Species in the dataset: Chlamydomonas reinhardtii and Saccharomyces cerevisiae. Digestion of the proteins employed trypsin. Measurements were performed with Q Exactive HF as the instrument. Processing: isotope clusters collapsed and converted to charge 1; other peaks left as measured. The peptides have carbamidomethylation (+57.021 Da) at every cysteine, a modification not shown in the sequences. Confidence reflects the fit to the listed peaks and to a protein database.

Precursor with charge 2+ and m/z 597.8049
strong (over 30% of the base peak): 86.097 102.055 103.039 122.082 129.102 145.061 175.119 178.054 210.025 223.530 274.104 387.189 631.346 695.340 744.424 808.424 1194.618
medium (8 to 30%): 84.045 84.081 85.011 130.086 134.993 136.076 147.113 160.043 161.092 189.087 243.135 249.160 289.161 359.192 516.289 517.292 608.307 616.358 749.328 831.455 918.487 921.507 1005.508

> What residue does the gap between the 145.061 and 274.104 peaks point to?
A residue mass of 129.043, that of glutamate (E), matches the observed gap of 129.043.

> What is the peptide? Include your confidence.
SGELLSGEM(ox)KK
Certainty: 0.99

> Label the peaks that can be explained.
y1 147.11 | y5 608.31 | y6 695.34 | y7 808.42 | y8 921.51 | b2 145.06 | b3 274.10 | b4 387.19 | y1-H2O 129.10 | y1-NH3 130.09 | y6-CH4SO 631.35 | y7-CH4SO 744.42 | a4 359.19 | immonium E-H2O 84.05 | immonium K-NH3 84.08 | immonium L/I 86.10 | immonium E 102.06

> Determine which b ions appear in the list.
b2, b3 and b4.